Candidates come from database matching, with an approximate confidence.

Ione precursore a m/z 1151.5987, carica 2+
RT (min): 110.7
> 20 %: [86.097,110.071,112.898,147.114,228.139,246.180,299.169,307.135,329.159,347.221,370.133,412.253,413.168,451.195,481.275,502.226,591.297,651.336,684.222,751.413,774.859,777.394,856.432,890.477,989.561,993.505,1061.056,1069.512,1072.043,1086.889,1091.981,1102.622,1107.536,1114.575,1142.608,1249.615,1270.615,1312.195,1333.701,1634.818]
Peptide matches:
* INAINAATEAAC[Carbamidomethyl]LVLSVDETVK [99%]
Modifications: carbamidomethylation on C12
Molecular formula: C98H168N26O35S
Monoisotopic mass: 2301.1886 Da
Share of listed intensity explained: 48%
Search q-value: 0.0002
Order taken from the database: I1-A3, N5-A7, T8-A10, A11-C12, S16-V17, D18-T20
Peak annotations:
y1 +K: 147.114
y2 +V: 246.180
y5 +DET: 591.297
y7 +SV: 777.394
y8 +L: 890.477
y9 +V: 989.561
y10 +L: 1102.622
y12 +AC[Carbamidomethyl]: 1333.701
y15 +TEA: 1634.818
b3 +INA: 299.169
b4 +I: 412.253
y19-18(2+): 993.505
b7-17: 651.336
b8-18: 751.413
parent-18(2+): 1142.608
immonium L/I: 86.097

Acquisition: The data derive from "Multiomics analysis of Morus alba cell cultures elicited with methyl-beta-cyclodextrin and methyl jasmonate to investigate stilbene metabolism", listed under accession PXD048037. The sample material stems from Morus alba. Experimental condition: material: suspension culture cells; extract: total protein, phenol extraction, tryptic digest; time: 48 h. Proteins were digested with trypsin. MS instrument: 6550 iFunnel Q-TOF LC/MS | fragmentation: CID.